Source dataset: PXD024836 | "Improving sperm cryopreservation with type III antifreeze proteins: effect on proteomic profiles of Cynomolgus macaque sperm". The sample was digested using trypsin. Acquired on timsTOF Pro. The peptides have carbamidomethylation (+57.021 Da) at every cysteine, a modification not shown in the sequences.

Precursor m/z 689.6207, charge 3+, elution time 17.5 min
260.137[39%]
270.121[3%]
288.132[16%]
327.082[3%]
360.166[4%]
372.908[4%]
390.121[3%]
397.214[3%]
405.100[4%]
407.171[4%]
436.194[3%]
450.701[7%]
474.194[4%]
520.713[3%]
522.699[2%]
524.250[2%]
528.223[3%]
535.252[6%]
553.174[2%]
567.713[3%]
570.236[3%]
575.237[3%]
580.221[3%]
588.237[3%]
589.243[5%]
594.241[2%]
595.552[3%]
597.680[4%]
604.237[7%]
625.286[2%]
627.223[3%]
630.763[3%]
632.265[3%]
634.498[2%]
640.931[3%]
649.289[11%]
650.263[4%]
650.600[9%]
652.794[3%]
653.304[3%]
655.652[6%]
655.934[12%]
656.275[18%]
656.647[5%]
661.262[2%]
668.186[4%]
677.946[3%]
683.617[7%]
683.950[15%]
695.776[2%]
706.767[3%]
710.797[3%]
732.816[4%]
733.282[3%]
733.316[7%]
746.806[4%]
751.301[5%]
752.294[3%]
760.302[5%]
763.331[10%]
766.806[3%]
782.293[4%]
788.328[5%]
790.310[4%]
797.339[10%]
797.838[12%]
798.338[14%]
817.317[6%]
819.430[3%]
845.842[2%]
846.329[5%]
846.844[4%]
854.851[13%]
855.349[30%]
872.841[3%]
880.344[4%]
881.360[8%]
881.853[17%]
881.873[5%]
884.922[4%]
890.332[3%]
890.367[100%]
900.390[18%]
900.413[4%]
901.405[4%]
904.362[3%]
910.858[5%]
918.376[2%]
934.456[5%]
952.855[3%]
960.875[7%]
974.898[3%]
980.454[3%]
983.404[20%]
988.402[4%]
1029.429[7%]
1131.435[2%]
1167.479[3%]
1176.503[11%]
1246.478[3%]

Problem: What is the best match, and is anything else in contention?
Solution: TWADECKFEHNNCLDK, firm

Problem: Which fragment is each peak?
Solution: 535.252: y4, 649.289: y5, 763.331: y6, 900.390: y7, 450.701: y7^2, 1029.429: y8, 1176.503: y9, 652.794: y10^2, 732.816: y11^2, 797.339: y12^2, 854.851: y13^2, 570.236: y13^3, 890.367: y14^2, 983.404: y15^2, 288.132: b2, 474.194: b4, 1167.479: b9, 766.806: b12^2, 960.875: b15^2, 632.265: y5-NH3, 788.328: y12-H2O^2, 845.842: y13-H2O^2, 846.329: y13-NH3^2, 881.360: y14-H2O^2, 881.853: y14-NH3^2, 974.898: y15-NH3^2, 270.121: b2-H2O, 575.237: b9-H2O^2, 260.137: a2, 683.617: prec-H2O^3, 683.950: prec-NH3^3, 797.838: y12^2 iso1, 798.338: y12^2 iso2